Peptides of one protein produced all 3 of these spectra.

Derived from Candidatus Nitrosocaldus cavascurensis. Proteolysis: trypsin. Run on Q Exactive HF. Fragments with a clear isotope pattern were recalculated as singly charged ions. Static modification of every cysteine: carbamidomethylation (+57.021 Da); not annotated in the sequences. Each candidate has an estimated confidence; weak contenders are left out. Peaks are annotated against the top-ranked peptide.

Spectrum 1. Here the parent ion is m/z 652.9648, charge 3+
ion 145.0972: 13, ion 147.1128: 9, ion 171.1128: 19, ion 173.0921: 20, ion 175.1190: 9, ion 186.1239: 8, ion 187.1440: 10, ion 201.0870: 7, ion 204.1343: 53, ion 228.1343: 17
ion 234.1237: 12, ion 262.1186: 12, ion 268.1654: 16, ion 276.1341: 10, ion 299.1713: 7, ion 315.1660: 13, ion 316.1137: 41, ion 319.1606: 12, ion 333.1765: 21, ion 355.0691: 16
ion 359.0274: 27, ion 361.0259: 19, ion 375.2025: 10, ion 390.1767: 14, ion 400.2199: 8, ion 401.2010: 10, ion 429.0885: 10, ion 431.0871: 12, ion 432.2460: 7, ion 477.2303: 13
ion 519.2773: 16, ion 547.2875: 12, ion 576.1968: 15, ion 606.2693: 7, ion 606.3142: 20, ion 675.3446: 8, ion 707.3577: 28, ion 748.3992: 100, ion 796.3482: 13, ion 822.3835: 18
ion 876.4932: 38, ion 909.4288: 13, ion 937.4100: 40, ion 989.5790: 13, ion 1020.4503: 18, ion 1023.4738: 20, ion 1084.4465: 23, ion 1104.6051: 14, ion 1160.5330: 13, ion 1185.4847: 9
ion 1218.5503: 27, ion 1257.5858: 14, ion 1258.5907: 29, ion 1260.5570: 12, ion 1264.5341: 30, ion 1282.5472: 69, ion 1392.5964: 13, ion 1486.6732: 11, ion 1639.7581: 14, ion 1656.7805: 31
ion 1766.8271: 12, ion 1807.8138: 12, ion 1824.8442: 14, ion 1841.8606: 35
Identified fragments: {"147.1128": "y1", "204.1343": "y2", "333.1765": "y3", "432.2460": "y4", "519.2773": "y5", "606.3142": "y6", "707.3577": "y7", "822.3835": "y8", "937.4100": "y9", "1084.4465": "y10", "1185.4847": "y11", "1282.5472": "y12", "173.0921": "b2", "400.2199": "b4", "547.2875": "b5", "675.3446": "b6", "186.1239": "y2-H2O", "315.1660": "y3-H2O", "1020.4503": "y10-CH4SO", "1218.5503": "y12-CH4SO", "1264.5341": "y12-H2O", "1392.5964": "y13-H2O", "268.1654": "b3-H2O", "145.0972": "a2", "375.2025": "internal-INF", "390.1767": "internal-NFQ", "576.1968": "internal-PTM[Oxidation]DD"}
Ranking: {"ATINFQPTM[Oxidation]DDTSSVEGK": "confident"}

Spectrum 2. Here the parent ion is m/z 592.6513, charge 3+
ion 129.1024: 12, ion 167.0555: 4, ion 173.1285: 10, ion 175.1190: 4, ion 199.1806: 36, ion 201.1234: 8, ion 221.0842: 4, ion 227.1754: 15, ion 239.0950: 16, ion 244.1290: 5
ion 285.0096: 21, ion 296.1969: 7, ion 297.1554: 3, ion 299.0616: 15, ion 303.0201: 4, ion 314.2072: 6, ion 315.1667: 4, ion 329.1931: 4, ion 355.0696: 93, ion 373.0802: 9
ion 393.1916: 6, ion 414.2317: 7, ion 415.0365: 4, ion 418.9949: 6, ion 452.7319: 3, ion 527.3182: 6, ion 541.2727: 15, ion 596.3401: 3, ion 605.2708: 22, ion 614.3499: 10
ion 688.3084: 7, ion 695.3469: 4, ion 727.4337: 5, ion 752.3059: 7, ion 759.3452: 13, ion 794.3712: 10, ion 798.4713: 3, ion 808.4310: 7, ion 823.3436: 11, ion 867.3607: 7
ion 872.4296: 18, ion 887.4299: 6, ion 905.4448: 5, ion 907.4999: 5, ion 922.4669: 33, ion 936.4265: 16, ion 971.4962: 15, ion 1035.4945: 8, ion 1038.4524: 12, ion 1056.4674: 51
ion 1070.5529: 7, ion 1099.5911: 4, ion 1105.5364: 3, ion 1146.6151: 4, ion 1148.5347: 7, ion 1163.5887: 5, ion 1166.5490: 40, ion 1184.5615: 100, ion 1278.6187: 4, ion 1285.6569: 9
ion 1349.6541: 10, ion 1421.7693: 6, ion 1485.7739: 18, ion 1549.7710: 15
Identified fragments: {"175.1190": "y1", "393.1916": "y3", "605.2708": "y5", "752.3059": "y6", "823.3436": "y7", "936.4265": "y8", "1035.4945": "y9", "1163.5887": "y10", "1278.6187": "y11", "1349.6541": "y12", "1549.7710": "y14", "227.1754": "b2", "314.2072": "b3", "329.1931": "y3-CH4SO", "541.2727": "y5-CH4SO", "688.3084": "y6-CH4SO", "759.3452": "y7-CH4SO", "872.4296": "y8-CH4SO", "971.4962": "y9-CH4SO", "1099.5911": "y10-CH4SO", "1285.6569": "y12-CH4SO", "1485.7739": "y14-CH4SO", "296.1969": "b3-H2O", "199.1806": "a2", "315.1667": "internal-ADK", "414.2317": "internal-ADKV"}
Ranking: {"LLSIADKVLAM[Oxidation]PDAM[Oxidation]R": "confident"}

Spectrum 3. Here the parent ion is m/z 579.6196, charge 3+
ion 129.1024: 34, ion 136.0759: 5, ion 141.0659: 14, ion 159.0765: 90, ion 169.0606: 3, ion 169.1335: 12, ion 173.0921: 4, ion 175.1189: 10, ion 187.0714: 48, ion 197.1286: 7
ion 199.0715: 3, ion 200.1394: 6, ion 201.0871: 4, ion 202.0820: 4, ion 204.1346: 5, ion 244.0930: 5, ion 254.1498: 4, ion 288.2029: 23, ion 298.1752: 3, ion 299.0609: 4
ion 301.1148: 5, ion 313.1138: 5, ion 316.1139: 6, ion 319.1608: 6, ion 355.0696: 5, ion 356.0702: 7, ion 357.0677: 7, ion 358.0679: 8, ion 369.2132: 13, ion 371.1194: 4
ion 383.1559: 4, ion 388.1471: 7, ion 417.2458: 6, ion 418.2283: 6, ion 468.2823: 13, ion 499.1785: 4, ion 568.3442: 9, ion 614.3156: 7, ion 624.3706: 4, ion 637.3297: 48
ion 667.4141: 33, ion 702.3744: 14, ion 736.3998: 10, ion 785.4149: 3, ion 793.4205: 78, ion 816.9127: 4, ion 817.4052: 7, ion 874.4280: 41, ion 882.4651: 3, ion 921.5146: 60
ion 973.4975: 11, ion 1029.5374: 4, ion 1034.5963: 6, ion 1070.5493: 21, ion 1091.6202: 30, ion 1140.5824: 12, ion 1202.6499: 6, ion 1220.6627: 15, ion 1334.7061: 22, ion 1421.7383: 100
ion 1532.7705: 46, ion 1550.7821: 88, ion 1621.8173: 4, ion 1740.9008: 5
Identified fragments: {"175.1189": "y1", "288.2029": "y2", "417.2458": "y3", "637.3297": "y5", "736.3998": "y6", "793.4205": "y7", "921.5146": "y8", "1034.5963": "y9", "1091.6202": "y10", "1220.6627": "y11", "1334.7061": "y12", "1421.7383": "y13", "1550.7821": "y14", "1621.8173": "y15", "187.0714": "b2", "316.1139": "b3", "1202.6499": "y11-H2O", "702.3744": "y13-H2O++", "1532.7705": "y14-H2O", "169.0606": "b2-H2O", "499.1785": "b5-H2O", "159.0765": "a2", "173.0921": "internal-AE-CO", "201.0871": "internal-AE", "202.0820": "internal-SN", "244.0930": "internal-NE", "301.1148": "internal-NEG", "388.1471": "internal-SNEG", "136.0759": "Y immonium"}
Ranking: {"DAESNEGIKGVGYELR": "confident"}

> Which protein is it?
Putative S-layer domain protein (NCAV_1577, A0A2K5ASX3).

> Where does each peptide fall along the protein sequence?
DAESNEGIKGVGYELR (70-85), ATINFQPTMDDTSSVEGK (107-124), LLSIADKVLAMPDAMR (287-302).

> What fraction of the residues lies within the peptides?
Coverage = 50/478 residues = 10%.